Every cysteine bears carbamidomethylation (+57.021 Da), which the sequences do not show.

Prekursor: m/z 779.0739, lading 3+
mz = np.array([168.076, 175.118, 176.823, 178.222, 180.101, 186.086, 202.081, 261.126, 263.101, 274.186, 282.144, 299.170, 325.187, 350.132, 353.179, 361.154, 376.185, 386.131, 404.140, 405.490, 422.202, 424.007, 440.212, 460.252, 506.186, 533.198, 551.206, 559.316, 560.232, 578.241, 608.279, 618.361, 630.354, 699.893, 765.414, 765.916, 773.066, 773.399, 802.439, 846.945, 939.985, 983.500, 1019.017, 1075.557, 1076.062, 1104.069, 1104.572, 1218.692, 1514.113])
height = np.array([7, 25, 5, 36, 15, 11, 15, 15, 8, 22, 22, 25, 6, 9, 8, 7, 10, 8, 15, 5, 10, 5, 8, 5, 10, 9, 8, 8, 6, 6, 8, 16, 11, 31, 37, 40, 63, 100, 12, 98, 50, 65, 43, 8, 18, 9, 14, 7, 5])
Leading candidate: QGLASWYMYLNQLPRLPER
Est. probability: 99%
Mods: none
Calculated monoisotopic mass: 2334.1943 Da
Bonds covered: 10 of 18
Order not shown by the fragments: L10-E18
Peak labels: 175.118 y1 +R, 618.361 y10(2+), 699.893 y11(2+) +Y, 765.414 y12(2+) +M, 846.945 y13(2+) +Y, 939.985 y14(2+) +W, 983.500 y15(2+) +S, 1019.017 y16(2+) +A, 1075.557 y17(2+) +L, 1104.069 y18(2+) +G, 186.086 b2 +QG, 299.170 b3 +L, 1218.692 y10-17, 168.076 b2-18, 282.144 b3-17, 353.179 b4-17, 440.212 b5-17, 773.066 parent-18(3+), 773.399 parent-17(3+), 765.916 y12(2+)+i, 1076.062 y17(2+)+i, 1104.572 y18(2+)+i
Looks chimeric with: LM[Oxidation]LVDVDADALKAHADTLGEDVATAVADVR, 4+, precursor 778.40. Ions: 261.126 b2, 274.186 y2, 460.252 y4, 559.316 y5, 630.354 y6, 802.439 y8

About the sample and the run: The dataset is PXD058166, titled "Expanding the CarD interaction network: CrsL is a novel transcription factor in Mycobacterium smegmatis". Source species: Mycolicibacterium smegmatis. Sample conditions: material: cells; genotype: ApeB-FLAG; treatment: anhydrotetracycline induction; dose: 10 ng/mL anhydrotetracycline; time: stationary phase (24 h); medium: Middlebrook 7H9 with 0.2% glycerol and 0.05% Tween 80; extract: anti-FLAG immunoprecipitation eluate. enzyme=trypsin. For these measurements the instrument was Orbitrap Fusion Lumos and fragmentation was done by HCD.